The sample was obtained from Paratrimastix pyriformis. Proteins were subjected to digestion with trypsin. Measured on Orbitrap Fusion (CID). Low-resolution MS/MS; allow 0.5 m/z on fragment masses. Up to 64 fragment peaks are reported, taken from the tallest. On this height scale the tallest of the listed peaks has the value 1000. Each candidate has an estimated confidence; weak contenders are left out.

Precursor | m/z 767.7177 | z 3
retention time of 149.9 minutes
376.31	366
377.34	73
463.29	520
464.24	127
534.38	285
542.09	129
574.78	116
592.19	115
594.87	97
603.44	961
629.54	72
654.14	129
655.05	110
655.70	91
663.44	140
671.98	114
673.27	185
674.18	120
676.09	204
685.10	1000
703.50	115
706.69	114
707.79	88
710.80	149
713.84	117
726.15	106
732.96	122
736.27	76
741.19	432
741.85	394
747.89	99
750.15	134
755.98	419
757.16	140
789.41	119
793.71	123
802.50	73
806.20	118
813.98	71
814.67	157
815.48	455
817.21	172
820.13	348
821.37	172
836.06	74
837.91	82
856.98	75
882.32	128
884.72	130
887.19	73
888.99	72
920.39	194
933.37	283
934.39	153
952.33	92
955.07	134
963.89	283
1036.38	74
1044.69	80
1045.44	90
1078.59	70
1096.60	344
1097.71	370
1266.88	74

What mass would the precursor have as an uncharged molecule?
Evaluating 3 × (m/z − 1.00728) gives 2300.131 Da.

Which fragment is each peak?
376.31 (y1 +K(+229.16)), 463.29 (y2 +S), 534.38 (y3 +A), 663.44 (y4 +E), 574.78 (y8++), 603.44 (y9++ +G), 685.10 (y10++ +Y), 741.19 (y11++ +L), 673.27 (b6), 933.37 (b8 +FL), 1096.60 (b9 +Y), 820.13 (b14++), 884.72 (b15++ +E), 802.50 (b7-H2O), 1078.59 (b9-H2O), 377.34 (y1 iso1), 464.24 (y2 iso1), 934.39 (b8 iso1)

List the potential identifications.
ESDIDLFLYGLNEEEASK(+229.16)
Confidence: 0.99
Could also be: -

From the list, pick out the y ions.
y1, y2, y3, y4, y8, y9, y10 and y11.

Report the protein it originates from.
Ankyrin repeat protein (PAPYR_10338, A0ABQ8U654), residues 152 to 169.

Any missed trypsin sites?
There are none.